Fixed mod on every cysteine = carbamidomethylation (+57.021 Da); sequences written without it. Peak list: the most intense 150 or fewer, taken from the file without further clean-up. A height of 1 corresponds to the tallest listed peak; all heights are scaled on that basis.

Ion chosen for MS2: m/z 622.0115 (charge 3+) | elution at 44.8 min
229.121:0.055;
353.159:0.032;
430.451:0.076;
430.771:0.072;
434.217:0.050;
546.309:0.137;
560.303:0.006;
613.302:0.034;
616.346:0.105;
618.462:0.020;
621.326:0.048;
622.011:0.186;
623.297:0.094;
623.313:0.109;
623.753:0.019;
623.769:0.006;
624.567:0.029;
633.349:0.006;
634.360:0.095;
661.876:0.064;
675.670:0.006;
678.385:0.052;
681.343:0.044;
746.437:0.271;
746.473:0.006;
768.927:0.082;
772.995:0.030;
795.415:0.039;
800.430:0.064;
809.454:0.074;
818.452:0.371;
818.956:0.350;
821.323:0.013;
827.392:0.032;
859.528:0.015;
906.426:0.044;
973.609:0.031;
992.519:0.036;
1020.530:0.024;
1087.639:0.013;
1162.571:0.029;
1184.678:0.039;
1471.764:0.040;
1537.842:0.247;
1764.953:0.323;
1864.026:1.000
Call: VEVSQHPDIILSNATIK
Confidence in the match: 0.99
Elemental formula: C82H138N22O27; Precursor mass error: +1.3 ppm; Matched intensity: 65%; Precursor neutral mass: 1863.013 Da
Marked peaks: 229.121 b2 | 353.159 int. SQH | 616.346 b11^2+ | 622.011 precursor^3+ | 633.349 y6 | 746.437 y7 | 768.927 y14^2+ | 809.454 y15-H2O^2+ | 818.452 y15^2+ | 818.956 y15^2+ iso1 | 859.528 y8 | 1087.639 y10 | 1184.678 y11 | 1764.953 y16 | 1864.026 precursor

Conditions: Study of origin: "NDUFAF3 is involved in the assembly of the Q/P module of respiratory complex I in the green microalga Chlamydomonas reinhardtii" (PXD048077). Sample from Chlamydomonas reinhardtii. Conditions of this sample: material: purified mitochondria; extract: immunoprecipitation eluate. The protease here was trypsin. Mass spectrometer: Q Exactive.